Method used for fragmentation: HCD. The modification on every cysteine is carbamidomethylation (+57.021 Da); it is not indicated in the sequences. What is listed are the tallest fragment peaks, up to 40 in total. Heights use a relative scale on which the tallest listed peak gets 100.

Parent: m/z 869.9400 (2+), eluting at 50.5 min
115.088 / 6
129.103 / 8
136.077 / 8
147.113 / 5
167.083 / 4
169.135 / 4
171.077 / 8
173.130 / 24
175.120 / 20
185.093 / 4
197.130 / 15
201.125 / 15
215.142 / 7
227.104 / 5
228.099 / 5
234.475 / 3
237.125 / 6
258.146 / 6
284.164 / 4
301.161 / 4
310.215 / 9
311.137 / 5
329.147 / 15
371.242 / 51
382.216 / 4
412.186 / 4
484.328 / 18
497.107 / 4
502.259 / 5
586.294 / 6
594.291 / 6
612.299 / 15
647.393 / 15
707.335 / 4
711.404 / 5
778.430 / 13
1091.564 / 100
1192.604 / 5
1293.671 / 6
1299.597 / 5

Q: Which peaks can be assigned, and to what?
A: {"immonium Y": 136.077, "int. PS-H2O": 167.083, "int. PV-CO": 169.135, "a2": 173.130, "y1": 175.120, "int. PS": 185.093, "int. PV": 197.130, "b2": 201.125, "int. LT": 215.142, "b3-H2O": 284.164, "int. LPV": 310.215, "y3": 371.242, "y4": 484.328, "y5": 647.393, "y6": 778.430, "y9": 1091.564, "y10": 1192.604, "y11": 1293.671}

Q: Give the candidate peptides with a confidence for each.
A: SLTSGTTPSEMYLPVR
Reliability: 99%

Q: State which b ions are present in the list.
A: b2.

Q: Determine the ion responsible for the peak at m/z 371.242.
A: The ion at m/z 371.242 is y3, corresponding to the last 3 residues (PVR), charge 1+.

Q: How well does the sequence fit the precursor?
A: The computed m/z is 869.9376; the error is therefore +2.7 ppm.